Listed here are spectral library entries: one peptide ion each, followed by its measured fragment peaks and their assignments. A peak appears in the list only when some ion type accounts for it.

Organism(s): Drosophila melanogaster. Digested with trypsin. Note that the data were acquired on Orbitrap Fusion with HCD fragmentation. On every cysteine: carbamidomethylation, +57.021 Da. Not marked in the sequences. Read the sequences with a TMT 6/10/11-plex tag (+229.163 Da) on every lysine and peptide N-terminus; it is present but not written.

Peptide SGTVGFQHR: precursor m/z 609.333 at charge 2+
110.071 / 92 [imm H]
112.087 / 8 [imm R-NH3]
120.081 / 23 [imm F]
158.092 / 16 [y1-NH3]
175.119 / 100 [y1]
230.170 / 47 [tag ion]
266.124 / 4 [internal-QH]
289.207 / 11 [a1]
295.151 / 28 [y2-NH3]
312.177 / 16 [y2]
317.201 / 13 [b1]
374.223 / 7 [b2]
423.209 / 4 [y3-NH3]
440.237 / 5 [y3]
447.276 / 10 [a3]
470.214 / 4 [internal-GFQH]
475.271 / 29 [b3]
546.345 / 11 [a4]
574.340 / 19 [b4]
600.327 / 6 [parent-H2O(2+)]
600.819 / 17 [parent-NH3(2+)]
627.299 / 9 [y5-NH3]
631.361 / 65 [b5]
644.326 / 15 [y5]
726.366 / 4 [y6-NH3]
743.394 / 11 [y6]
750.434 / 32 [a6]
778.429 / 46 [b6]
844.444 / 6 [y7]
878.493 / 22 [a7]
884.436 / 4 [y8-NH3]
901.462 / 18 [y8]
906.488 / 46 [b7]
Confidence: 0.99

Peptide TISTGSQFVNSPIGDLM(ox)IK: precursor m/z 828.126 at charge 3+
120.081 / 100 [imm F]
183.149 / 34 [internal-PI-CO]
185.092 / 7 [internal-SP]
202.082 / 15 [internal-NS]
211.144 / 9 [internal-PI]
230.169 / 37 [tag ion]
286.139 / 6 [internal-IGD]
331.217 / 13 [b1]
376.275 / 48 [y1]
383.192 / 12 [internal-PIGD]
444.301 / 20 [b2]
489.359 / 35 [y2]
531.333 / 22 [b3]
566.334 / 7 [y8(2+)]
572.396 / 31 [y3-CH4SO]
632.380 / 18 [b4]
636.394 / 14 [y3]
685.480 / 24 [y4-CH4SO]
689.402 / 28 [b5]
748.438 / 9 [a6]
749.483 / 7 [y4]
758.425 / 14 [b6-H2O]
776.433 / 26 [b6]
800.505 / 10 [y5-CH4SO]
857.528 / 37 [y6-CH4SO]
876.498 / 13 [a7]
886.481 / 16 [b7-H2O]
904.492 / 82 [b7]
921.525 / 21 [y6]
970.614 / 6 [y7-CH4SO]
1023.567 / 9 [a8]
1051.561 / 39 [b8]
1067.664 / 24 [y8-CH4SO]
1131.664 / 10 [y8]
1150.625 / 14 [b9]
1154.694 / 6 [y9-CH4SO]
1264.668 / 7 [b10]
1268.740 / 5 [y10-CH4SO]
1269.746 / 7 [y10-CH4SO iso1]
Confidence: 0.99

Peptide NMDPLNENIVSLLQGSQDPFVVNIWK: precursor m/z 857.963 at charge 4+
120.081 / 8 [imm F]
159.092 / 4 [imm W]
173.129 / 4 [internal-SL-CO]
200.139 / 12 [internal-LN-CO]
201.123 / 8 [internal-SL]
213.087 / 5 [internal-DP]
214.118 / 7 [internal-VN]
216.098 / 6 [internal-SQ]
217.133 / 15 [internal-PF-CO]
226.081 / 6 [internal-NE-H2O]
228.134 / 6 [internal-LN]
230.170 / 13 [tag ion]
242.150 / 6 [internal-LQ]
244.092 / 34 [internal-NE]
245.128 / 23 [internal-PF]
313.114 / 5 [internal-SQD-H2O]
325.187 / 11 [internal-PLN]
331.125 / 4 [internal-SQD]
344.196 / 17 [internal-PFV]
358.136 / 9 [internal-NEN]
360.155 / 10 [internal-DPF]
376.275 / 41 [y1]
471.220 / 5 [internal-LNEN]
475.254 / 6 [b2]
562.355 / 100 [y2]
590.280 / 82 [b3]
675.438 / 19 [y3]
687.332 / 19 [b4]
772.417 / 5 [a5]
789.483 / 28 [y4]
800.416 / 55 [b5]
871.523 / 6 [y5-NH3]
888.549 / 27 [y5]
914.459 / 21 [b6]
987.619 / 9 [y6]
1043.500 / 18 [b7]
1157.545 / 36 [b8]
1231.739 / 13 [y8]
1270.631 / 8 [b9]
Confidence: 0.99

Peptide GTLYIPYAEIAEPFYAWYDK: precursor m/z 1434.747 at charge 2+
136.075 / 4 [imm Y]
201.087 / 3 [internal-AE]
217.133 / 4 [internal-PF-CO]
230.170 / 23 [tag ion]
245.129 / 5 [internal-PF]
287.191 / 4 [b1]
332.160 / 5 [internal-PYA]
360.245 / 4 [a2]
364.151 / 3 [internal-YAE]
376.275 / 36 [y1]
385.209 / 3 [internal-AEIA]
388.239 / 22 [b2]
408.191 / 5 [internal-PFY]
461.203 / 14 [internal-PYAE]
473.328 / 19 [a3]
479.228 / 4 [internal-PFYA]
491.302 / 14 [y2]
501.323 / 43 [b3]
574.289 / 6 [internal-PYAEI]
636.392 / 30 [a4]
645.321 / 5 [internal-PYAEIA]
654.365 / 14 [y3]
664.386 / 100 [b4]
749.473 / 13 [a5]
777.471 / 46 [b5]
840.443 / 15 [y4]
874.521 / 4 [b6]
911.483 / 13 [y5]
1037.588 / 5 [b7]
1074.546 / 7 [y6]
1237.666 / 7 [b9]
1318.665 / 27 [y8]
1447.703 / 5 [y9]
1518.749 / 6 [y10]
1550.835 / 4 [b12]
Confidence: 0.99